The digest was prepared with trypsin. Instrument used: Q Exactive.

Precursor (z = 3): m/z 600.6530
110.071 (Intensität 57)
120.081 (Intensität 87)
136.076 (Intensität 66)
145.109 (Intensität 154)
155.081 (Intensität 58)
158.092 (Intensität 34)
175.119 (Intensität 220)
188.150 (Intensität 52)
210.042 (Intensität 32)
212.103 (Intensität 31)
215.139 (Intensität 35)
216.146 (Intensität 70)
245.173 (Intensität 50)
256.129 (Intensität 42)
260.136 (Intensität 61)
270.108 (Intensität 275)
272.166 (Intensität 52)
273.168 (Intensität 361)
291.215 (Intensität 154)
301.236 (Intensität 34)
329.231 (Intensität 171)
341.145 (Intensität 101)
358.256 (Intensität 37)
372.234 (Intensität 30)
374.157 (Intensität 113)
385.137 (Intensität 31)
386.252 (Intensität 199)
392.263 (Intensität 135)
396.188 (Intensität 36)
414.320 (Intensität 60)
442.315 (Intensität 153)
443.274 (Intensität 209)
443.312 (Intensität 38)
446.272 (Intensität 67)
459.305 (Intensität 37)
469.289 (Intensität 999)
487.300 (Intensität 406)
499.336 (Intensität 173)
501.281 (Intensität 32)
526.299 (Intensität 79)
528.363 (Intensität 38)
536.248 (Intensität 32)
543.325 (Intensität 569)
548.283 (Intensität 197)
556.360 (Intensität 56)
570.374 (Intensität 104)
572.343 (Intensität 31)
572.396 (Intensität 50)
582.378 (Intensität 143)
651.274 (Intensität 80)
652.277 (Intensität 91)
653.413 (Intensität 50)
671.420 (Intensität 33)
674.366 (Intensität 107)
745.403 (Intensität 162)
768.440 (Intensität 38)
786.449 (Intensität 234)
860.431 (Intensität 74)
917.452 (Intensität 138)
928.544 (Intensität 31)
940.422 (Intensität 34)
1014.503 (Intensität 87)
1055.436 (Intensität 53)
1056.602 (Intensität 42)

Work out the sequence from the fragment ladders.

A precursor at m/z 600.6530 with charge 3+ means a neutral mass of 1798.937 Da.

Reading the y ions from the C-terminus, with water plus a proton (19.018) as the start:
y1 175.119: +156.101 = R
y 446.272: +271.153 = an unassigned stretch
y 543.325: +97.053 = P
y 674.366: +131.041 = M
y 745.403: +71.037 = A
y 860.431: +115.028 = D
y 917.452: +57.021 = G
y 1014.503: +97.051 = P
Spacing between the final y ion and MH+: 785.44 = an unassigned stretch

The b ladder begins at 1.007 (a proton) and is read from the N-terminus:
b1 216.146: +215.139 = A with the terminal +144.10
b2 329.231: +113.085 = L/I
b3 442.315: +113.084 = L/I
b4 499.336: +57.021 = G
b5 570.374: +71.038 = A
b6 671.420: +101.046 = T
b7 786.449: +115.029 = D

Result: (itraq4)-ALLGATDPGDAMP[gap 271.153]R, incomplete where a mass is shown. Leu and Ile weigh the same, so both are written L.

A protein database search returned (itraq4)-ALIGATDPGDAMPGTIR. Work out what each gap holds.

- GTI: calculated 271.153, observed 271.153
The peptide's calculated mass is 1798.937 Da.

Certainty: firm
Matched peaks: 543.325 [y(5)], 270.108 [internal DPG], 786.449 [b(7)], 175.119 [y(1)], 499.336 [b(4)], 329.231 [b(2)], 745.403 [y(7)], 145.109 [cleaved tag], 442.315 [b(3)], 917.452 [y(9)], 674.366 [y(6)], 570.374 [b(5)], 341.145 [internal PGDA], 1014.503 [y(10)], 526.299 [y(5)-NH3], 860.431 [y(8)], 216.146 [b(1)], 446.272 [y(4)], 414.320 [a(3)], 272.166 [y(5)^2], 188.150 [a(1)], 653.413 [b(6)-H2O], 256.129 [internal PGT], 768.440 [b(7)-H2O], 158.092 [y(1)-NH3], 301.236 [a(2)], 671.420 [b(6)], 385.137 [internal DPGD]